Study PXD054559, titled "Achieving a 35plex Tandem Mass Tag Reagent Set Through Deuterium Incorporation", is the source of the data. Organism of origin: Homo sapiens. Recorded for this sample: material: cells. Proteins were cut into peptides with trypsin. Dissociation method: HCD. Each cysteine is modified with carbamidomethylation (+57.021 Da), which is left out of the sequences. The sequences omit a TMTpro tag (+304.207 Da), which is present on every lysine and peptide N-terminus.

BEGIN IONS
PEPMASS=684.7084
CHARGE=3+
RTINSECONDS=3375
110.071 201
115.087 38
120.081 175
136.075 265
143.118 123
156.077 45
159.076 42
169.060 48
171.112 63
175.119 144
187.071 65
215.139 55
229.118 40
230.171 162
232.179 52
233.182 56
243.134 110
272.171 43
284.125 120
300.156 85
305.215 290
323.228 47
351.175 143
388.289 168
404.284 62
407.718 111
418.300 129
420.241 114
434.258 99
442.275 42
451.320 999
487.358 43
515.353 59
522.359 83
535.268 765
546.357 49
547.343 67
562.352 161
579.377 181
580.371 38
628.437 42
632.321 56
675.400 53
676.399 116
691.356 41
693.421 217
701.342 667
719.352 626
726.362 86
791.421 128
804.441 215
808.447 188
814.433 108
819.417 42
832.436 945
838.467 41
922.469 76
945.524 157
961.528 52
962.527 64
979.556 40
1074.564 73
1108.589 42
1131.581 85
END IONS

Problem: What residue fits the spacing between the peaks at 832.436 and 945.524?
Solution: The observed gap, 113.088, agrees with the residue mass of leucine or isoleucine (L/I), 113.084.

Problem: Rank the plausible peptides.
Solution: DDPSLIEGLDNQK
Match probability: 99%

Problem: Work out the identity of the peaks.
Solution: int(GL-28) at 143.12, int(EG-28) at 159.08, int(EG-18) at 169.06, int(GL) at 171.11, int(EG) at 187.07, int(IE-28) at 215.14, int(LD) at 229.12, int(IE) at 243.13, int(IEG) at 300.16, whole tag at 305.22, b1 at 420.24, y1 at 451.32, b2 at 535.27, y2-17 at 562.35, y2 at 579.38, b3 at 632.32, y3-17 at 676.40, a4 at 691.36, y3 at 693.42, b4-18 at 701.34, b4 at 719.35, y4-17 at 791.42, a5 at 804.44, y4 at 808.45, b5-18 at 814.43, b5 at 832.44, b6 at 945.52, y6-17 at 961.53, b7 at 1074.56, b8 at 1131.58

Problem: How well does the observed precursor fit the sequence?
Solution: The calculated m/z equals 684.7083; accordingly, the error equals +0.1 ppm.

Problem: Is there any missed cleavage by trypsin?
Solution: None.